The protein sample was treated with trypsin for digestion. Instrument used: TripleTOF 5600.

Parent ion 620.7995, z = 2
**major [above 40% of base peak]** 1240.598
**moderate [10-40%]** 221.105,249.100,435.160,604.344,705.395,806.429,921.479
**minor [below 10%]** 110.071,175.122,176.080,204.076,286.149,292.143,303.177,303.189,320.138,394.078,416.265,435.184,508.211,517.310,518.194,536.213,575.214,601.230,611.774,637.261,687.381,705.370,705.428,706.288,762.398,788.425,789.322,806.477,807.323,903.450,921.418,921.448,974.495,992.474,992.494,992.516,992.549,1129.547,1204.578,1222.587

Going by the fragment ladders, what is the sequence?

With a charge of 2+, the precursor at m/z 620.7995 amounts to 1239.584 Da as a neutral molecule.

Stepping through the y ions from the C-terminus, beginning from water plus a proton (19.018):
y1 175.122: +156.104 = R
y2 303.177: +128.055 = Q
y3 416.265: +113.088 = L/I
y4 517.310: +101.045 = T
y5 604.344: +87.034 = S
y6 705.395: +101.051 = T
y7 806.429: +101.034 = T
y? 992.494: +186.065 = a gap, perhaps W, or A + D, or E + G
y? 1129.547: +137.053 = H
Spacing between the final y ion and MH+: 111.04 = an unassigned stretch

Series: b; read from: N-terminus; start: a proton (1.007):
b2 249.100: +248.093 = a gap, perhaps M(+15.99) + T
b3 320.138: +71.038 = A
b4 435.160: +115.022 = D
b5 536.213: +101.053 = T
b6 637.261: +101.048 = T

Result: <gap 111.04>HADTTSTLQR, incomplete where a mass is shown. Mass does not tell L from I, so L stands for either.

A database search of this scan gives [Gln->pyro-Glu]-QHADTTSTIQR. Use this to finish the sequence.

Gap 111.04 -> [Gln->pyro-Glu]-Q (111.032)
Its calculated mass is 1239.584 Da, and the precursor gives 1239.584.

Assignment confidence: firm, 99%
Ion assignments:
110.071 H immonium
175.122 y1
221.105 a2
249.100 b2
286.149 y2-NH3
292.143 a3
303.177 y2
320.138 b3
416.265 y3
435.160 b4
508.211 a5
517.310 y4
518.194 b5-H2O
536.213 b5
604.344 y5
637.261 b6
687.381 y6-H2O
705.395 y6
706.288 b7-H2O
788.425 y7-H2O
806.429 y7
807.323 b8-H2O
903.450 y8-H2O
921.418 b9-NH3
921.479 y8
974.495 y9-H2O
992.494 y9
1129.547 y10
1240.598 precursor